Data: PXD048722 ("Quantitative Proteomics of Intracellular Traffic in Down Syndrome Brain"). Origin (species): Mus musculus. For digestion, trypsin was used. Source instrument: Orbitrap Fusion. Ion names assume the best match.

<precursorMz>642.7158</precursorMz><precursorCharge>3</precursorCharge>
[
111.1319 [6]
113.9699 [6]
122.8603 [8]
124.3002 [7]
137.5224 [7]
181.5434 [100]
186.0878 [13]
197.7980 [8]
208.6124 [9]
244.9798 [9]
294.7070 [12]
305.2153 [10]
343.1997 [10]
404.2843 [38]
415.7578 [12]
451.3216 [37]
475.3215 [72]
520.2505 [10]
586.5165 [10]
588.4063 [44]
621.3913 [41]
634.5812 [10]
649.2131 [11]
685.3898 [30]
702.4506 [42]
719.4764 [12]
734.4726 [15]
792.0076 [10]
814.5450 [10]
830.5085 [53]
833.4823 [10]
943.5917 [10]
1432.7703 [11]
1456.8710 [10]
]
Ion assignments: [(451.3216, "y1 +K[+304.2071]"), (685.3898, "y3 +SM[+15.9949]"), (343.1997, "y3(2+)"), (404.2843, "b1 +[+304.2071]-V"), (475.3215, "b2 +A"), (588.4063, "b3 +L"), (702.4506, "b4 +N"), (830.5085, "b5 +Q"), (943.5917, "b6 +I"), (621.3913, "y3-CH4SO"), (734.4726, "y4-CH4SO"), (186.0878, "internal GQ"), (305.2153, "intact tag")]
Assignment: [+304.2071]-VALNQIGQISM[+15.9949]K[+304.2071]
Estimated probability: 0.99
Next best: none
Chemical formula: C72[13C]14H150N18[15N]4O24S; Backbone bonds with an ion: 8 of 11; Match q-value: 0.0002; Source protein: Ribosome-recycling factor, mitochondrial (Mrrf, Q9D6S7); Residues: 128-139; Protein's organism: Mus musculus